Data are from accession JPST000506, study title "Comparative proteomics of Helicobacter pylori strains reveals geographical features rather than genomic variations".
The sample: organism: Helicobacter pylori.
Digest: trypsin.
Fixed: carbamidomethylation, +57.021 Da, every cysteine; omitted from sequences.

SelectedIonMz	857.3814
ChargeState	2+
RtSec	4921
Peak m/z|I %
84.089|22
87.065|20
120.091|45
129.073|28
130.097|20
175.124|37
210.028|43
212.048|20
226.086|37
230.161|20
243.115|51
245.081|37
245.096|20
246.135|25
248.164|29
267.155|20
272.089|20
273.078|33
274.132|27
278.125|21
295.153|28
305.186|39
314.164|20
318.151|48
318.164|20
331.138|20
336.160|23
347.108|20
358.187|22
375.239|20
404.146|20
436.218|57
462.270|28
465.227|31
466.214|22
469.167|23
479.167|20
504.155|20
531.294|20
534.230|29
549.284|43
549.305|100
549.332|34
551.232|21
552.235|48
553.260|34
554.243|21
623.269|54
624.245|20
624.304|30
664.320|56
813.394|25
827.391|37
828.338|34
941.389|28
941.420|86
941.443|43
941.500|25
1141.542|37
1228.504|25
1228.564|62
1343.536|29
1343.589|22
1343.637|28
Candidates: {"GANQDSSINYDSSSRL": 0.99}
Formula: C68H108N22O30; Mass error: -7.0 ppm; Intensity explained: 24%; Species: Helicobacter pylori; Order not fixed by the main ion series: G1-Q4, S7-I8, S14-L16
Fragment annotation: 226.09: b3-NH3, 375.24: y3, 462.27: y4, 469.17: b5-NH3, 531.29: y5-H2O, 549.31: y5, 664.32: y6, 827.39: y7, 941.44: y8, 1141.54: y10, 1228.56: y11, 1343.59: y12